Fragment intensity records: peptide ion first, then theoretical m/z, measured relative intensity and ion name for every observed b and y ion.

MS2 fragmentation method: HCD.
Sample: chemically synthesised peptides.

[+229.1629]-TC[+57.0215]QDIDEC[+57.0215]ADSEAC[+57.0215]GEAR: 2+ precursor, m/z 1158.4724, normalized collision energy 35
picco 175.119: 0.150 y1, picco 246.156: 0.320 y2, picco 331.218: 0.230 b1, picco 432.220: 0.070 y4,
picco 491.249: 0.100 b2, picco 592.251: 0.040 y5, picco 619.307: 0.130 b3, picco 663.288: 0.260 y6,
picco 734.334: 0.690 b4, picco 847.418: 0.160 b5, picco 879.362: 1.000 y8, picco 962.445: 0.510 b6,
picco 994.389: 0.080 y9, picco 1065.427: 0.070 y10, picco 1091.488: 0.210 b7, picco 1225.457: 0.190 y11,
picco 1251.518: 0.090 b8, picco 1322.555: 0.080 b9, picco 1354.500: 0.500 y12, picco 1437.582: 0.400 b10,
picco 1469.527: 0.160 y13, picco 1582.611: 0.240 y14, picco 1653.657: 0.100 b12, picco 1697.638: 0.100 y15

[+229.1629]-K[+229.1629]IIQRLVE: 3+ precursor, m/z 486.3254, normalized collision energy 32
picco 148.060: 0.367 y1, picco 247.129: 0.245 y2, picco 294.218: 0.530 b1^2, picco 350.760: 0.755 b2^2,
picco 407.302: 1.000 b3^2, picco 471.331: 0.816 b4^2, picco 644.373: 0.184 y5, picco 757.457: 0.429 y6,
picco 870.541: 0.245 y7

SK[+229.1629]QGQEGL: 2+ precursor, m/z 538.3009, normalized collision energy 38
picco 132.102: 0.250 y1, picco 189.123: 0.180 y2, picco 315.692: 0.130 b4^2, picco 379.722: 0.050 b5^2,
picco 444.243: 0.060 b6^2, picco 445.297: 1.000 b2, picco 573.356: 0.360 b3, picco 630.377: 0.270 b4,
picco 758.436: 0.320 b5, picco 887.478: 0.050 b6

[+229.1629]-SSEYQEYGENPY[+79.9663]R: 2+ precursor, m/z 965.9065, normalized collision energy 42
picco 175.119: 0.860 y1, picco 317.202: 0.510 b1, picco 404.234: 0.320 b2, picco 418.149: 0.060 y2,
picco 515.201: 0.570 y3, picco 533.277: 1.000 b3, picco 629.244: 0.380 y4, picco 696.340: 0.460 b4,
picco 815.308: 0.150 y6, picco 824.399: 0.430 b5, picco 953.441: 0.480 b6, picco 978.372: 0.190 y7,
picco 1107.414: 0.050 y8, picco 1116.505: 0.090 b7, picco 1173.526: 0.120 b8, picco 1302.569: 0.050 b9,
picco 1398.536: 0.060 y10, picco 1416.612: 0.040 b10, picco 1756.694: 0.060 b12

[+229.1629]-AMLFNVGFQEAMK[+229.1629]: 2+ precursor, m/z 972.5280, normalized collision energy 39
picco 301.207: 0.690 b1, picco 376.276: 0.540 y1, picco 432.248: 1.000 b2, picco 507.316: 0.300 y2,
picco 545.332: 0.720 b3, picco 578.353: 0.360 y3, picco 692.400: 0.390 b4, picco 707.396: 0.170 y4,
picco 806.443: 0.630 b5, picco 835.455: 0.160 y5, picco 905.512: 0.220 b6, picco 962.533: 0.180 b7,
picco 982.523: 0.110 y6, picco 1039.544: 0.330 y7, picco 1109.602: 0.080 b8, picco 1138.613: 0.110 y8,
picco 1237.660: 0.050 b9, picco 1252.656: 0.130 y9, picco 1366.703: 0.070 b10, picco 1399.724: 0.100 y10,
picco 1437.740: 0.050 b11, picco 1512.808: 0.040 y11, picco 1643.849: 0.020 y12

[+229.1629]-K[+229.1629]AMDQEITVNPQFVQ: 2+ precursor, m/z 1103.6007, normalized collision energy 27
picco 147.076: 0.160 y1, picco 246.145: 0.050 y2, picco 393.213: 0.070 y3, picco 587.428: 0.070 b1,
picco 618.325: 0.800 y5, picco 637.863: 0.100 b7^2, picco 688.386: 0.210 b8^2, picco 732.367: 0.290 y6,
picco 737.921: 0.350 b9^2, picco 794.942: 1.000 b10^2, picco 843.468: 0.090 b11^2, picco 904.533: 0.230 b4,
picco 907.498: 0.740 b12^2, picco 932.484: 0.040 y8, picco 981.032: 0.770 b13^2, picco 1030.566: 0.640 b14^2,
picco 1032.591: 0.040 b5, picco 1161.634: 0.100 b6, picco 1274.718: 0.200 b7, picco 1375.766: 0.150 b8,
picco 1474.834: 0.300 b9, picco 1588.877: 0.430 b10

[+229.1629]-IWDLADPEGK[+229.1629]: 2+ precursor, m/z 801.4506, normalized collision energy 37
picco 343.254: 0.350 b1, picco 376.276: 0.080 y1, picco 433.297: 0.250 y2, picco 529.334: 0.080 b2,
picco 562.340: 0.040 y3, picco 644.361: 0.460 b3, picco 659.393: 1.000 y4, picco 757.445: 0.110 b4,
picco 774.419: 0.070 y5, picco 828.482: 0.080 b5, picco 845.457: 0.050 y6, picco 943.509: 0.340 b6,
picco 958.541: 0.070 y7, picco 1073.568: 0.030 y8, picco 1169.604: 0.010 b8, picco 1259.647: 0.050 y9

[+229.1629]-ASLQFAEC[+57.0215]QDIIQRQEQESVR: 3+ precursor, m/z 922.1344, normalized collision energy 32
picco 175.119: 0.577 y1, picco 274.187: 0.077 y2, picco 301.207: 0.308 b1, picco 361.219: 0.308 y3,
picco 388.239: 0.346 b2, picco 490.262: 0.077 y4, picco 501.323: 0.308 b3, picco 618.321: 0.269 y5,
picco 629.382: 0.769 b4, picco 636.836: 0.038 y10^2, picco 693.378: 1.000 y11^2, picco 747.363: 0.115 y6,
picco 750.892: 0.038 y12^2, picco 776.450: 0.423 b5, picco 814.921: 0.038 y13^2, picco 847.488: 0.346 b6,
picco 875.422: 0.231 y7, picco 894.937: 0.269 y14^2, picco 945.491: 0.077 b14^2, picco 959.458: 0.077 y15^2,
picco 976.530: 0.423 b7, picco 994.976: 0.154 y16^2, picco 1068.511: 0.231 y17^2, picco 1074.041: 0.115 b16^2,
picco 1132.540: 0.077 y18^2, picco 1136.561: 0.077 b8, picco 1138.071: 0.077 b17^2, picco 1189.082: 0.115 y19^2,
picco 1202.592: 0.077 b18^2, picco 1232.598: 0.308 y20^2, picco 1246.108: 0.077 b19^2, picco 1264.619: 0.038 b9,
picco 1295.642: 0.192 b20^2, picco 1379.646: 0.346 b10, picco 1385.750: 0.077 y11, picco 1492.730: 0.077 b11

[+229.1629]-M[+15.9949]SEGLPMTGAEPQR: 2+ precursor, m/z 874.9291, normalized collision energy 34
picco 175.119: 0.280 y1, picco 303.178: 0.020 y2, picco 377.206: 0.170 b1, picco 400.230: 1.000 y3,
picco 464.238: 0.030 b2, picco 493.740: 0.020 y9^2, picco 529.273: 0.300 y4, picco 593.280: 0.090 b3,
picco 600.310: 0.040 y5, picco 650.302: 0.110 b4, picco 657.331: 0.180 y6, picco 758.379: 0.110 y7,
picco 763.386: 0.270 b5, picco 860.439: 0.030 b6, picco 889.420: 0.030 y8, picco 986.472: 0.650 y9,
picco 991.479: 0.030 b7, picco 1099.556: 0.060 y10, picco 1156.578: 0.290 y11, picco 1220.585: 0.020 b10,
picco 1285.620: 0.330 y12, picco 1349.628: 0.090 b11, picco 1372.653: 0.160 y13